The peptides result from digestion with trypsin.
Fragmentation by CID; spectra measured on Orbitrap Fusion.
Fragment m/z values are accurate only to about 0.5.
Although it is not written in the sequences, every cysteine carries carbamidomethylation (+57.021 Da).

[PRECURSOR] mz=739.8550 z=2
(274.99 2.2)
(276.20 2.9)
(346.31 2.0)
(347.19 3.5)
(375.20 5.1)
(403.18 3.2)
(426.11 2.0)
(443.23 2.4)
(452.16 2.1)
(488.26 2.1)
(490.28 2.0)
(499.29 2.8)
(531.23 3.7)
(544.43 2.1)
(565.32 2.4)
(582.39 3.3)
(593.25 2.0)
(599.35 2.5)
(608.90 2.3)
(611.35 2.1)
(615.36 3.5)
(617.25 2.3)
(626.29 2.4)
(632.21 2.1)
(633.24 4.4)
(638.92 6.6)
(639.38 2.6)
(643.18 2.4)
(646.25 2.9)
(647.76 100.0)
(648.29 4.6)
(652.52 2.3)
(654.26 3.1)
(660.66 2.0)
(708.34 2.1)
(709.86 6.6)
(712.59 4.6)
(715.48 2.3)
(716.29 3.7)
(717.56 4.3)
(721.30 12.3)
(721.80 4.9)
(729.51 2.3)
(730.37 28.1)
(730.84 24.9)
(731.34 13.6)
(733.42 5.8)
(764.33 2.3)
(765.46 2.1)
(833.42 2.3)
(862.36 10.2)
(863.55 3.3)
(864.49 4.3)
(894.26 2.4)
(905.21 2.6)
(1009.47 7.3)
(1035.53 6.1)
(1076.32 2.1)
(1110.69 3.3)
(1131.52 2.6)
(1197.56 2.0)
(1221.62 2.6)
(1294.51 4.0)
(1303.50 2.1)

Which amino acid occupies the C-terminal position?
Lysine (K)

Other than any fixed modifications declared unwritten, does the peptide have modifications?
No reportable modification.

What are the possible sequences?
ALPSTFESDQGAQK
Match confidence: 99%
Close rivals: none close

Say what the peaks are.
* 346.31 = y3
* 403.18 = y4
* 452.16 = b5-H2O
* 531.23 = y5
* 617.25 = b6
* 646.25 = y6
* 647.76 = y12 2+
* 716.29 = y7-NH3
* 730.37 = parent-H2O 2+
* 733.42 = y7
* 833.42 = b8
* 862.36 = y8
* 863.55 = y8 isotope
* 1009.47 = y9
* 1197.56 = y11
* 1294.51 = y12

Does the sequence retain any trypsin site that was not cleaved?
Count: 0.

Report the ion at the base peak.
Ion y12 2+ is the peak at m/z 647.76: the last 12 residues (PSTFESDQGAQK), charge 2+.

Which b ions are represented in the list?
b6 and b8.